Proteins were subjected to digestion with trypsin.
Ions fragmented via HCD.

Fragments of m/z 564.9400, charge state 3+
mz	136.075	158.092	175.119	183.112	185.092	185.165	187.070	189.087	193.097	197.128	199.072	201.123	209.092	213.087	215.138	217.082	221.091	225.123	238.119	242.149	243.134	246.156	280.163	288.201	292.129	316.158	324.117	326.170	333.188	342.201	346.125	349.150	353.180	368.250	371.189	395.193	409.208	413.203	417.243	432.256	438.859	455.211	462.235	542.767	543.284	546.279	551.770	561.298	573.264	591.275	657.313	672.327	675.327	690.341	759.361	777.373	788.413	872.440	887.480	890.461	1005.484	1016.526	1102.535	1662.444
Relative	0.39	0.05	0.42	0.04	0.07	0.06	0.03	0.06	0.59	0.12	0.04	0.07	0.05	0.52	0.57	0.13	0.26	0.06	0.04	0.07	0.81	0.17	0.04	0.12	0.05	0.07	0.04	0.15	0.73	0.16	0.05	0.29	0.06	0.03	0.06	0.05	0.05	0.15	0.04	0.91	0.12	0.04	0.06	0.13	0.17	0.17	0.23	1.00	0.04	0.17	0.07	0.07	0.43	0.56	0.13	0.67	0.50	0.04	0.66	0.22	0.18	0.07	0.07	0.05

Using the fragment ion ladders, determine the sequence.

The precursor ion (m/z 564.9400, charge 3+) has a neutral mass of 1691.798 Da.

y ions, from the C-terminus, starting at water plus a proton (19.018):
y1 175.119: +156.101 = R
y2 246.156: +71.037 = A
y3 333.188: +87.032 = S
y4 432.256: +99.068 = V
y5 561.298: +129.042 = E
y6 690.341: +129.043 = E
y7 777.373: +87.032 = S
y8 890.461: +113.088 = L/I
y9 1005.484: +115.023 = D
y10 1102.535: +97.051 = P
What is left from the last y ion to MH+: 590.27 = an open gap

b ladder, starting at 1.007 for a proton, read from the N-terminus:
b2 221.091: +220.084 = perhaps G + Y (order unknown)
b3 349.150: +128.059 = Q
b4 462.235: +113.085 = L/I
b5 591.275: +129.040 = E

Together the steps give [gap 220.084]QLEPDLSEEVSAR, with each open stretch written as its mass. L is written for L/I.

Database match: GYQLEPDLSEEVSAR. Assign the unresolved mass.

- GY: calculated 220.085, observed 220.084
Its calculated mass is 1691.800 Da, and the precursor gives 1691.798.

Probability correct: 99%
Annotated peaks:
imm(Y): 136.075
y1-NH3: 158.092
y1: 175.119
int. LS-H2O: 183.112
int. PD-CO: 185.092
int. SE-CO: 189.087
a2: 193.097
int. SE-H2O: 199.072
int. LS: 201.123
int. PD: 213.087
int. LE-CO: 215.138
int. SE: 217.082
b2: 221.091
int. LE-H2O: 225.123
int. QL: 242.149
int. LE: 243.134
y2: 246.156
int. YQ: 292.129
y3-NH3: 316.158
int. PDL: 326.170
y3: 333.188
int. SEE: 346.125
b3: 349.150
int. QLE-H2O: 353.180
int. QLE: 371.189
int. PDLS: 413.203
y4: 432.256
int. LEPD: 455.211
b4: 462.235
y10-H2O++: 542.767
y5-H2O: 543.284
y10++: 551.770
y5: 561.298
b5-H2O: 573.264
b5: 591.275
y6-H2O: 672.327
y6: 690.341
y7-H2O: 759.361
y7: 777.373
y8-H2O: 872.440
y8: 890.461
y9: 1005.484
y10: 1102.535